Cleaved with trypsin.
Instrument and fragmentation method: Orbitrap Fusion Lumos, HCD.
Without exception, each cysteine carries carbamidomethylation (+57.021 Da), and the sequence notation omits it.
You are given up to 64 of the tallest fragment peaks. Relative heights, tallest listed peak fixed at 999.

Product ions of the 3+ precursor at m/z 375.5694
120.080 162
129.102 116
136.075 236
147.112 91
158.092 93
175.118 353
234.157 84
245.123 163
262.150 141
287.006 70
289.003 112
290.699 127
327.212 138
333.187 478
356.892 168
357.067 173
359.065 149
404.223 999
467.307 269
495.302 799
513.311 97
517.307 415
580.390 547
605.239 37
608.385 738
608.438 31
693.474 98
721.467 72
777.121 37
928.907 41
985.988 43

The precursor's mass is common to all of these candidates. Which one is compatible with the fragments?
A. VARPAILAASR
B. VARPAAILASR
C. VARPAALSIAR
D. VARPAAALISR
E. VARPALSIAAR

Option A: VARPAILAASR.

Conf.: 99%
Labelled peaks:
mz,ion
175.118,y1
262.150,y2
333.187,y3
404.223,y4
517.307,y5
513.311,y10++
327.212,b3
495.302,b5
608.385,b6
721.467,b7
158.092,y1-NH3
245.123,y2-NH3
467.307,a5
580.390,a6
693.474,a7